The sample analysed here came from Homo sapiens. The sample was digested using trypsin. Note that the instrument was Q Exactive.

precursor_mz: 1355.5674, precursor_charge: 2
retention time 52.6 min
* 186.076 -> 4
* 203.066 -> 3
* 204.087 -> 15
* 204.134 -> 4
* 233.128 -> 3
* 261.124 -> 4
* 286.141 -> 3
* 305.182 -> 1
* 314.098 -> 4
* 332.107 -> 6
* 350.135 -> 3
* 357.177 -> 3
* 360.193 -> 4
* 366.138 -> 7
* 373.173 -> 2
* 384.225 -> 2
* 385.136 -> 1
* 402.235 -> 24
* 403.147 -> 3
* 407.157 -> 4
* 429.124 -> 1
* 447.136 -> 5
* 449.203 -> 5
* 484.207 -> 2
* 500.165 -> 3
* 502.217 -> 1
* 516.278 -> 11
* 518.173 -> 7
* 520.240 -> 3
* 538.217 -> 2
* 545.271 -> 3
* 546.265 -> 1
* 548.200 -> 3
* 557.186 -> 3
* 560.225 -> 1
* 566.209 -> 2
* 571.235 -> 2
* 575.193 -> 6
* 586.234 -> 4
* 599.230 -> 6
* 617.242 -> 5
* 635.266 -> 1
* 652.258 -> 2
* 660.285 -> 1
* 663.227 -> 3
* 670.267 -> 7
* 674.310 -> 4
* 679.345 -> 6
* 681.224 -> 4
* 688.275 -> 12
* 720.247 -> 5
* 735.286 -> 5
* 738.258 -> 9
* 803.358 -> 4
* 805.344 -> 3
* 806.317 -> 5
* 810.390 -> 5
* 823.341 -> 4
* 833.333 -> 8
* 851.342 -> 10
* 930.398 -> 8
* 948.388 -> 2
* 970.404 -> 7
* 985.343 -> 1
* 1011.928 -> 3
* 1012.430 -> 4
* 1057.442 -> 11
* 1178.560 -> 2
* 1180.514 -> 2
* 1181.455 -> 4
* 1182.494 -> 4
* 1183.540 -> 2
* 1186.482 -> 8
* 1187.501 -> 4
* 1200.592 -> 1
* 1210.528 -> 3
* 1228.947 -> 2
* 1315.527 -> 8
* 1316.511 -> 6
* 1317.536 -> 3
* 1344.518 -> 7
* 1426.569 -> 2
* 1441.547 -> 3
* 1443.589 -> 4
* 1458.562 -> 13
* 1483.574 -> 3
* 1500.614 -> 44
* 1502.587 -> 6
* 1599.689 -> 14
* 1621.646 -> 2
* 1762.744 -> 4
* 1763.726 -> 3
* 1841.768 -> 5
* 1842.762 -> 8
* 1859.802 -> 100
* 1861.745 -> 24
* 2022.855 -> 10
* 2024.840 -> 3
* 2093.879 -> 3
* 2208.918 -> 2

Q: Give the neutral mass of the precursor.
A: The expression (m/z − 1.00728) × 2 evaluates to 2709.120 Da.

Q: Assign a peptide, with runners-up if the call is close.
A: GIDSEDAYPYVGQEESC[Carbamidomethyl]MYNPTGK - 99%

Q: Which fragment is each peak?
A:
204.134,y2
305.182,y3
402.235,y4
516.278,y5
679.345,y6
810.390,y7
970.404,y8
1057.442,y9
1186.482,y10
1315.527,y11
1443.589,y12
1500.614,y13
1599.689,y14
1762.744,y15
1859.802,y16
930.398,y16 2+
2022.855,y17
1011.928,y17 2+
2093.879,y18
2208.918,y19
286.141,b3
373.173,b4
502.217,b5
617.242,b6
688.275,b7
851.342,b8
948.388,b9
1210.528,b11
384.225,y4-H2O
1426.569,y12-NH3
1483.574,y13-NH3
1841.768,y16-H2O
1842.762,y16-NH3
484.207,b5-H2O
599.230,b6-H2O
670.267,b7-H2O
833.333,b8-H2O
660.285,a7
203.066,DS internal
233.128,YP-CO internal
261.124,YP internal
314.098,DSE-H2O internal
332.107,DSE internal
350.135,DAY internal
360.193,PYV internal
403.147,SEDA internal
447.136,DSED internal
545.271,PYVGQ internal
674.310,PYVGQE internal
1012.430,y17 2+ isotope